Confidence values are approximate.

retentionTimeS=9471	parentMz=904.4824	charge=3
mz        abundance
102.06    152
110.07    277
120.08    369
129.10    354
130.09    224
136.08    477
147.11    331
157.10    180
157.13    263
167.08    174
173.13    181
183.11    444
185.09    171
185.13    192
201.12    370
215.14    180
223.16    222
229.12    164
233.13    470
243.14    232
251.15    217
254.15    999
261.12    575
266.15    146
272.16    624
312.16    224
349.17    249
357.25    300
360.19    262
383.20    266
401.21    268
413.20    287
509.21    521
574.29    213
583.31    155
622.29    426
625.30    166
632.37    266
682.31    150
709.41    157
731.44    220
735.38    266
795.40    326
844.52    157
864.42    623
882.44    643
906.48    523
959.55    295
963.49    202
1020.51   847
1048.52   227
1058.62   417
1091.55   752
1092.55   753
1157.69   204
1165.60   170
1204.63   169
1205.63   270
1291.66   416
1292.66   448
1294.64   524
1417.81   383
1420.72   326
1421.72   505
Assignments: 147.11 -> y1 +K; 632.37 -> y6; 731.44 -> y7 +V; 844.52 -> y8 +L; 959.55 -> y9 +D; 1058.62 -> y10 +V; 1157.69 -> y11 +V; 1417.81 -> y13 +PY; 709.41 -> y13^2; 251.15 -> b2 +HI; 625.30 -> b6; 682.31 -> b7 +G; 795.40 -> b8 +L; 882.44 -> b9 +S; 1165.60 -> b12 +PSV; 583.31 -> b12^2; 1294.64 -> b13 +E; 129.10 -> y1-18; 130.09 -> y1-17; 864.42 -> b9-18; 1048.52 -> b11-18; 574.29 -> b12-18^2; 223.16 -> a2; 254.15 -> internal IAS-18; 272.16 -> internal IAS; 360.19 -> internal PYV; 413.20 -> internal PSVE; 102.06 -> imm(E); 110.07 -> imm(H); 136.08 -> imm(Y)
Peptide: HIASTN(+0.98)GLSPSVEPYVVDLVSEVAVK - very likely, 95%
Chemical formula: C121H195N29O41
Monoisotopic mass: 2710.4065 Da
Precursor error: +6.9 ppm
Bond coverage: 14 of 25
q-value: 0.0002
Protein: Elongation factor 3 (CEF3, P25997)
Organism: Candida albicans
Measured neutral mass: 2710.425 Da

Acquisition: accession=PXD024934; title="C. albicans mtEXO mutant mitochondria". This one is from Candida albicans. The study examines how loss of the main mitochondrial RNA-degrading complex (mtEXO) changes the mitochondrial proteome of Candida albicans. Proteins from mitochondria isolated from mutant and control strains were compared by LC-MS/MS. Experimental condition: material: isolated mitochondria; extract: FASP trypsin digest. Digestion enzyme: trypsin. Peptides were fragmented with HCD and the spectra were recorded on LTQ Orbitrap Elite.